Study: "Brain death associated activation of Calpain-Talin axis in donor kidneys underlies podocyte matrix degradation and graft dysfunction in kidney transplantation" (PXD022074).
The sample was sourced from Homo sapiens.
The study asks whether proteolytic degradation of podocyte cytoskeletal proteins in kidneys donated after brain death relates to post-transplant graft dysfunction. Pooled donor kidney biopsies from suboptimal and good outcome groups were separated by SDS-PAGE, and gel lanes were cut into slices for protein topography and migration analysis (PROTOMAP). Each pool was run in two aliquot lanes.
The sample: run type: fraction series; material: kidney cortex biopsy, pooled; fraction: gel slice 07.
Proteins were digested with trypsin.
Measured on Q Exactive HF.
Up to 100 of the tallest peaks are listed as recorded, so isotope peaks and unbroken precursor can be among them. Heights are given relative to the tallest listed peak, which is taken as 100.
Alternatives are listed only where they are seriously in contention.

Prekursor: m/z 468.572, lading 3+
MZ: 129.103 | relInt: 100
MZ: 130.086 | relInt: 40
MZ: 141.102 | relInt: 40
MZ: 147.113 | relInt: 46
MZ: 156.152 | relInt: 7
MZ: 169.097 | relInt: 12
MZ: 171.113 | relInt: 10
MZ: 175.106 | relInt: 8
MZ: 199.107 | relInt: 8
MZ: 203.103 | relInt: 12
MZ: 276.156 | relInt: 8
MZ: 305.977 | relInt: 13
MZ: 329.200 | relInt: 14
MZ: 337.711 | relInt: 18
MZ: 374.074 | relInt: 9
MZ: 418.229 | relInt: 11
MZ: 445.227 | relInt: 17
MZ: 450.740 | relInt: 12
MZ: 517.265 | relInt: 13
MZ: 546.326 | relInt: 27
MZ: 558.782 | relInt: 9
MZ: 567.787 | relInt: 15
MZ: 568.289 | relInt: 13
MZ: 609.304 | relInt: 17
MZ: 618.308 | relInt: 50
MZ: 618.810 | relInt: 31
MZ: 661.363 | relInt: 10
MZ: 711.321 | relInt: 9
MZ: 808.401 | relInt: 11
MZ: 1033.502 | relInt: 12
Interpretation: APTTDEDKKAAEK
Est. probability: 99%
Other contenders: none close
Elemental formula: C58H98N16O24
Bonds covered: 8 of 12
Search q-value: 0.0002
Identified fragments: {"129.10": "y1-H2O", "130.09": "y1-NH3", "141.10": "a2", "147.11": "y1", "169.10": "b2", "171.11": "int. PT-CO", "175.11": "int. TT-CO", "199.11": "int. PT", "203.10": "int. TT", "276.16": "y2", "329.20": "y6-NH3^2", "337.71": "y6^2", "418.23": "y4", "450.74": "y8-H2O^2", "517.27": "y9^2", "546.33": "y5", "558.78": "y10-H2O^2", "567.79": "y10^2", "568.29": "y10^2+i", "609.30": "y11-H2O^2", "618.31": "y11^2", "618.81": "y11^2+i", "1033.50": "y9"}